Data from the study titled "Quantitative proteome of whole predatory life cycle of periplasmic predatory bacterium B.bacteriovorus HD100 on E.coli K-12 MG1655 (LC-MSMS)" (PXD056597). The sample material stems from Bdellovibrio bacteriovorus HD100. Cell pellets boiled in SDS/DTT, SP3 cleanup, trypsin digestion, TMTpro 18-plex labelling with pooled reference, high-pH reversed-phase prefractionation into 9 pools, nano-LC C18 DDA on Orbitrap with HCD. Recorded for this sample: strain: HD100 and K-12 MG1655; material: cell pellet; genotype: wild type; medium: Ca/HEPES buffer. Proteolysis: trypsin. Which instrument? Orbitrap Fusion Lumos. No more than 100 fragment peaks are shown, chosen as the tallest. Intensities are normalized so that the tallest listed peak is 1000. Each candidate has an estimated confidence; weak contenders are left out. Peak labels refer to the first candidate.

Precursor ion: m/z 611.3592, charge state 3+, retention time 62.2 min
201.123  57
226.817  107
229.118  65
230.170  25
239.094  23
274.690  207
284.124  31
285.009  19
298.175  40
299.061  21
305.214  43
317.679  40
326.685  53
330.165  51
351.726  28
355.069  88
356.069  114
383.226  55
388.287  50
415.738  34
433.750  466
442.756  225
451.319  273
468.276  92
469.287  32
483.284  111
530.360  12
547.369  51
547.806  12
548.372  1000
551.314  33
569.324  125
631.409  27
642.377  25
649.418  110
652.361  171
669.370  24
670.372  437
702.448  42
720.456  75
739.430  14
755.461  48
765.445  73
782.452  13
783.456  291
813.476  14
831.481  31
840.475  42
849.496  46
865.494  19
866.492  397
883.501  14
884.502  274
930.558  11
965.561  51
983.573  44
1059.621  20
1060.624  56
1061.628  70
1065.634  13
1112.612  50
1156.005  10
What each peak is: 451.32 y1, 548.37 y2, 274.69 y2 2+, 649.42 y3, 720.46 y4, 849.50 y5, 468.28 b1, 569.32 b2, 670.37 b3, 783.46 b4, 884.50 b5, 983.57 b6, 1112.61 b7, 530.36 y2-H2O, 631.41 y3-H2O, 702.45 y4-H2O, 351.73 y4-H2O 2+, 831.48 y5-H2O, 930.56 y6-H2O, 551.31 b2-H2O, 652.36 b3-H2O, 765.45 b4-H2O, 866.49 b5-H2O, 965.56 b6-H2O, 642.38 a3, 755.46 a4, 201.12 int TV, 229.12 int VE, 330.17 int TVE, 305.21 cleaved tag
Match: [TMTpro]-YTTITVEATPK[TMTpro] (confident)
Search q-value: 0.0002
Organism: Bdellovibrio bacteriovorus
Residues whose order the peaks leave open: none